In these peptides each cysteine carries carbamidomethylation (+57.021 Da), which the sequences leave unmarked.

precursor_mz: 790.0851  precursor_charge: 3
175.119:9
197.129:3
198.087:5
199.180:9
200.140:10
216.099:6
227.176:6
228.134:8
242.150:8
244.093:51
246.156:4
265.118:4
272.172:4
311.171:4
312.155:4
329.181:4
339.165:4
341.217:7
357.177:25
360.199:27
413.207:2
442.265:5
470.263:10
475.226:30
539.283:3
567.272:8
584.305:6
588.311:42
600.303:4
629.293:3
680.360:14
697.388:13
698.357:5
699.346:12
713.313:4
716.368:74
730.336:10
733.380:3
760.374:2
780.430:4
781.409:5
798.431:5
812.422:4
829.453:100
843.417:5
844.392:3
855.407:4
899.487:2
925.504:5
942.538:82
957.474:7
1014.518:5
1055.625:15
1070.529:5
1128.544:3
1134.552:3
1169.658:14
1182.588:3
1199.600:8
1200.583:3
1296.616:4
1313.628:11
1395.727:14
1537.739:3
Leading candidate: N[+0.9840]QILNLTTDNANILLQIDNAR (leaning, 80%); NQ[+0.9840]ILNLTTDNANILLQIDNAR (doubtful, 20%)
Protein match: Keratin, type I cytoskeletal 10 (KRT10, P13645); Organism: Homo sapiens
Ions assigned, assuming the first:
175.119:9 y1
197.129:3 ?
198.087:5 ?
199.180:9 int(IL-CO)
200.140:10 int(LN-CO)
216.099:6 a2
227.176:6 int(IL)
228.134:8 int(LN)
242.150:8 int(QI)
244.093:51 b2
246.156:4 y2
265.118:4 ?
272.172:4 ?
311.171:4 ?
312.155:4 ?
329.181:4 a3
339.165:4 b3-H2O
341.217:7 int(ILN)
357.177:25 b3
360.199:27 y3
413.207:2 ?
442.265:5 a4
470.263:10 b4
475.226:30 y4
539.283:3 ?
567.272:8 b5-NH3
584.305:6 b5
588.311:42 y5
600.303:4 ?
629.293:3 ?
680.360:14 b6-NH3
697.388:13 b6
698.357:5 y6-H2O
699.346:12 y6-NH3
713.313:4 ?
716.368:74 y6
730.336:10 ?
733.380:3 ?
760.374:2 ?
780.430:4 b7-H2O
781.409:5 b7-NH3
798.431:5 b7
812.422:4 y7-NH3
829.453:100 y7
843.417:5 ?
844.392:3 ?
855.407:4 ?
899.487:2 b8
925.504:5 y8-NH3
942.538:82 y8
957.474:7 ?
1014.518:5 b9
1055.625:15 y9
1070.529:5 ?
1128.544:3 b10
1134.552:3 ?
1169.658:14 y10
1182.588:3 ?
1199.600:8 b11
1200.583:3 ?
1296.616:4 b12-NH3
1313.628:11 b12
1395.727:14 ?
1537.739:3 ?

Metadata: The sample comes from Verticillium dahliae JR2. Experimental condition: strain: JR2; material: mycelium; medium: simulated xylem medium; time: 2 days; extract: GFP pull-down eluate. Proteolysis: trypsin. Instrument of acquisition: Q Exactive HF. Note that fragments of known charge are reported as if singly charged.